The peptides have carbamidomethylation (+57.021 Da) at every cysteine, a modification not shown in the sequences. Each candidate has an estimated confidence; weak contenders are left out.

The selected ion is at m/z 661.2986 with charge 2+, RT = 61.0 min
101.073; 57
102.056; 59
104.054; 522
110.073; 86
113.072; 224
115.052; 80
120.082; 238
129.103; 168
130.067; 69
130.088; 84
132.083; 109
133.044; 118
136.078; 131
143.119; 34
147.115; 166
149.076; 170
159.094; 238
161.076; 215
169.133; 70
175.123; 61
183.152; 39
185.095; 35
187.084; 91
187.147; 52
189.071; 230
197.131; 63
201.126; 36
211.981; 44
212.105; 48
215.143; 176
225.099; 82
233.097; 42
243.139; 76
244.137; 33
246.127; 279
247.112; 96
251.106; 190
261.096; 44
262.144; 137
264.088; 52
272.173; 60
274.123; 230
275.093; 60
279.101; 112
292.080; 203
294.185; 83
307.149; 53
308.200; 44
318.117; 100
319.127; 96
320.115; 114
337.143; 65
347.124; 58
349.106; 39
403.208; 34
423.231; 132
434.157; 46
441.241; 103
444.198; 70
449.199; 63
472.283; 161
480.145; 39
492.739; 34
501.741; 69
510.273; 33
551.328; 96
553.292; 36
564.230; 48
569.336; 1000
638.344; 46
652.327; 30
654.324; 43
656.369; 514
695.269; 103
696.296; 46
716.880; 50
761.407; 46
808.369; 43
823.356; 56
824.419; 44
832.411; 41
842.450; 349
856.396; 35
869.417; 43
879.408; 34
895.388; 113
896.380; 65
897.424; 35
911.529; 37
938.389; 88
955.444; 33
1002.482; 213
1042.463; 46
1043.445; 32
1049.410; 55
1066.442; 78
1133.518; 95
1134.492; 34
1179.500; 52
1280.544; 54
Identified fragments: [(147.115, "y1"), (262.144, "y2"), (472.283, "y4"), (569.336, "y5"), (656.369, "y6"), (842.450, "y7"), (1002.482, "y8"), (501.741, "y8++"), (1133.518, "y9"), (189.071, "b2"), (320.115, "b3"), (480.145, "b4"), (129.103, "y1-H2O"), (130.088, "y1-NH3"), (551.328, "y5-H2O"), (492.739, "y8-H2O++"), (161.076, "a2"), (185.095, "internal SP"), (246.127, "internal WS-CO"), (264.088, "internal MC-CO"), (274.123, "internal WS"), (292.080, "internal MC"), (308.200, "internal PPL"), (319.127, "internal CW-CO"), (347.124, "internal CW"), (423.231, "internal PPLD"), (434.157, "internal CWS"), (104.054, "immonium M"), (133.044, "immonium C(cam)"), (159.094, "immonium W")]
Putative peptide: GMMCWSPPLDK
Probability: 0.99
Chemical formula: C57H88N14O16S3
Theoretical neutral mass: 1320.5665 Da
Source protein: Glutaminase kidney isoform, mitochondrial (GLS, O94925)
Species: Homo sapiens
Cleavage: one end was not made by the enzyme

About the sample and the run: Organism of origin: Homo sapiens. Digestion enzyme: trypsin. Run on Q Exactive, fragmented with HCD.